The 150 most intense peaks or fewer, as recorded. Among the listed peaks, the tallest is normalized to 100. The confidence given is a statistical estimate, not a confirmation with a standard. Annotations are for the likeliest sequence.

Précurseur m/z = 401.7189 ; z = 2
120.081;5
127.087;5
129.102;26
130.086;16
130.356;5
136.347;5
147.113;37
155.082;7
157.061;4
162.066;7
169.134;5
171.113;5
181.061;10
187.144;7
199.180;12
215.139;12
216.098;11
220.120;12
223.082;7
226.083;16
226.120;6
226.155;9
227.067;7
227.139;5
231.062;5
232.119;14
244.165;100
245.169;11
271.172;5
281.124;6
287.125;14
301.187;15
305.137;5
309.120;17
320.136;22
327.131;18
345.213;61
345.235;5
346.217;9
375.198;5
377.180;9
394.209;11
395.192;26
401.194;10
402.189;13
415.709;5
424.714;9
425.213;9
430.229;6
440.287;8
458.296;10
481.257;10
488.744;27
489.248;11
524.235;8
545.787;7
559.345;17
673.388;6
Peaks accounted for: 129.102 y1-H2O, 130.086 y1-NH3, 147.113 y1, 187.144 TL-CO internal, 215.139 TL internal, 216.098 a2, 226.083 b2-H2O, 226.155 y2-H2O, 227.067 b2-NH3, 227.139 y2-NH3, 244.165 y2, 245.169 y2 iso1, 271.172 y5-H2O 2+, 327.131 b3-H2O, 345.213 y3, 346.217 y3 iso1, 430.229 NTLT internal, 440.287 y4-H2O, 458.296 y4, 559.345 y5, 673.388 y6
Call: ENTLTPK
Confidence: 0.99
PTMs: none
Formula: C34H59N9O13
Precursor error: +0.0 ppm
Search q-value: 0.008
Protein match: B-cell CLL/lymphoma 7 protein family member A (LOC113504572, A0A7E5WQW7)
Position in protein: 67-73
Taxon: Trichoplusia ni
Observed mass: 801.423 Da
Order not shown by the fragments: none

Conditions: Species of origin: Trichoplusia ni. Sample conditions: strain: High Five cells; material: purified recombinant human UBR4/KCMF1/CALM1 complex with copurified insect proteins; extract: HisTrap affinity and size-exclusion purification. Proteolysis was carried out with trypsin. The spectra come from Orbitrap Exploris 480, and fragmentation was by HCD.